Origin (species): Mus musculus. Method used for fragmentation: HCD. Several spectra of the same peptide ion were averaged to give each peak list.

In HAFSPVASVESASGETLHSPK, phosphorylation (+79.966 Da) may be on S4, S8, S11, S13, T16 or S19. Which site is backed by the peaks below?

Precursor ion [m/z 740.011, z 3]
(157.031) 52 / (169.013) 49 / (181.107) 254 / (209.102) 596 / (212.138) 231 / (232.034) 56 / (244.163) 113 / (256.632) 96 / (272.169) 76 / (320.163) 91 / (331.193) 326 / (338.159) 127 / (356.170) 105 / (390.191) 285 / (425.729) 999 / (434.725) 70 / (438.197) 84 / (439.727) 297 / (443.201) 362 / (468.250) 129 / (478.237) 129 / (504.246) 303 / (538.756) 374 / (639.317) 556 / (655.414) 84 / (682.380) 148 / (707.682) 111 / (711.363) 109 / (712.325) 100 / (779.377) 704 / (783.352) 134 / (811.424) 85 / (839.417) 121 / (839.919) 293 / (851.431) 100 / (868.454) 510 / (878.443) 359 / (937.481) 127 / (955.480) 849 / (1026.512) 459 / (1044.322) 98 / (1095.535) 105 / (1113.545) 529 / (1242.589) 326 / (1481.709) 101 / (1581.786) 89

Looking at y11 at 1113.545 and y12 at 1242.589, the match is with S8, not with S11. The signal assigned to b6++ at 320.163, b4 at 443.201 and b6 at 639.317 is compatible with S8 and not with S4. S8 fits y9 at 955.480, y10 at 1026.512 and y11 at 1113.545; the alternative, S13, fails to. The answer is S8, corresponding to HAFSPVAS(+79.97)VESASGETLHSPK.

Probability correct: 0.99
Marked peaks: 244.163 y2, 331.193 y3, 468.250 y4, 682.380 y6, 811.424 y7, 868.454 y8, 434.725 y8++, 955.480 y9, 478.237 y9++, 1026.512 y10, 1113.545 y11, 1242.589 y12, 209.102 b2, 356.170 b3, 443.201 b4, 639.317 b6, 320.163 b6++, 851.431 y8-NH3, 425.729 y8-H2O++, 937.481 y9-H2O, 1095.535 y11-H2O, 1481.709 y15-H3PO4, 839.417 y17-H3PO4++, 338.159 b3-H2O, 779.377 b8-H3PO4, 390.191 b8-H3PO4++, 878.443 b9-H3PO4, 439.727 b9-H3PO4++, 504.246 b10-H3PO4++, 181.107 a2